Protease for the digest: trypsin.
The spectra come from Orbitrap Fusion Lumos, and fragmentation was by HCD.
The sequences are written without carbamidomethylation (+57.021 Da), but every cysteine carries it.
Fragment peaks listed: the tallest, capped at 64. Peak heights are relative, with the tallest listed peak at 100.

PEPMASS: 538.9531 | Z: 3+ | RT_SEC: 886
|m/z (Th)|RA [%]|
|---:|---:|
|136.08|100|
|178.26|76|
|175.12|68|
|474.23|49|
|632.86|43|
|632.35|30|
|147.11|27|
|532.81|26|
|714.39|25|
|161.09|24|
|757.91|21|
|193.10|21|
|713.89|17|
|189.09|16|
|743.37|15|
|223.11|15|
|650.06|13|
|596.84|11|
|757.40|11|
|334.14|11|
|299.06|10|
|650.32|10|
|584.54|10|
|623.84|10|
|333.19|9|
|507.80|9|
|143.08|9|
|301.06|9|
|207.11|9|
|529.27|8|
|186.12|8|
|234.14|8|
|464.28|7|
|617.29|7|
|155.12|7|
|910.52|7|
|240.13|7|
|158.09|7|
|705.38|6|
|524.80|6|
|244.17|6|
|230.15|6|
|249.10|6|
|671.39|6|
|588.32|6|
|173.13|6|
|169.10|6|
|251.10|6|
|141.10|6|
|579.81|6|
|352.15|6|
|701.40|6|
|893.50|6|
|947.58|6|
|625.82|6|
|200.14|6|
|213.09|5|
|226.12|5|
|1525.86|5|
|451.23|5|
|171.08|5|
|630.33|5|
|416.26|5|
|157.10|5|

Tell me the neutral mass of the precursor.
The expression (m/z − 1.00728) × 3 evaluates to 1613.837 Da.

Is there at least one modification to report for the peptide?
No reportable modification.

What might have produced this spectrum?
* TSYAQHQQVRQIR	almost certain, 99%

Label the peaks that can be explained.
175.12 y1; 416.26 y3; 464.28 y7++; 532.81 y8++; 596.84 y9++; 632.35 y10++; 713.89 y11++; 757.40 y12++; 189.09 b2; 352.15 b3; 158.09 y1-NH3; 910.52 y7-NH3; 588.32 y9-NH3++; 623.84 y10-NH3++; 705.38 y11-NH3++; 171.08 b2-H2O; 334.14 b3-H2O; 161.09 a2; 223.11 internal SY-CO; 251.10 internal SY; 136.08 Imm-Y; 632.86 y10++ isotope; 714.39 y11++ isotope

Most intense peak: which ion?
The annotation at m/z 136.08 is Imm-Y, which stands for the immonium ion of tyrosine.

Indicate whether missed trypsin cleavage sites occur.
Uncut after R10; total 1.

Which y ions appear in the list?
y1, y3, y7, y8, y9, y10, y11 and y12.